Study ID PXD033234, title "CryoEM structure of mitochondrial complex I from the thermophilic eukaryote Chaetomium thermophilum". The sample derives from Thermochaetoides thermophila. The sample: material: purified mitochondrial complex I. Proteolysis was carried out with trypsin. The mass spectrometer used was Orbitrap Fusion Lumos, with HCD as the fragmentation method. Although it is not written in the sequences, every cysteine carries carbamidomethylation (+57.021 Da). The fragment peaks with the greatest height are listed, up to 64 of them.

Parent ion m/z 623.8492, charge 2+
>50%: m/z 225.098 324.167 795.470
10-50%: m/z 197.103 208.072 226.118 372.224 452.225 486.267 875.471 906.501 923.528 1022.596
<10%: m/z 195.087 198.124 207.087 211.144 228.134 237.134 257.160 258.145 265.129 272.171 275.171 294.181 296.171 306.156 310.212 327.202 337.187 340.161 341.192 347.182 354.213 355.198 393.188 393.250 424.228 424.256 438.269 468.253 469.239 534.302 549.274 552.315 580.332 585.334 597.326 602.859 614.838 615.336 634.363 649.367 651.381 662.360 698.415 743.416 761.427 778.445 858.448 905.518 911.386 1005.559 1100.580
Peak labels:
275.171  y2 +QK
372.224  y3 +P
486.267  y4 +N
585.334  y5 +V
698.415  y6 +L
795.470  y7 +P
923.528  y8 +Q
1022.596  y9 +V
580.332  y10++ +H
225.098  b2 +SH
324.167  b3 +V
452.225  b4 +Q
549.274  b5 +P
662.360  b6 +L
761.427  b7 +V
875.471  b8 +N
1100.580  b10 +PQ
257.160  y2-H2O
258.145  y2-NH3
354.213  y3-H2O
355.198  y3-NH3
468.253  y4-H2O
469.239  y4-NH3
778.445  y7-NH3
906.501  y8-NH3
207.087  b2-H2O
306.156  b3-H2O
743.416  b7-H2O
858.448  b8-NH3
197.103  a2
296.171  a3
424.228  a4
634.363  a6
614.838  precursor-H2O++
615.336  precursor-NH3++
198.124  int(QP-CO)
211.144  int(PL)
226.118  int(QP)
228.134  int(VQ)
237.134  int(HV)
310.212  int(PLV)
327.202  int(LVN)
340.161  int(NPQ)
424.256  int(PLVN)
438.269  int(VQPL)
649.367  int(PLVNPQ)
Interpretation: SHVQPLVNPQK
Posterior probability: 99%
Mods: none; Elemental formula: C55H91N17O16; Calculated monoisotopic mass: 1245.6830 Da; Share of listed intensity explained: 90%; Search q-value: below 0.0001; Stretches of unproven order: none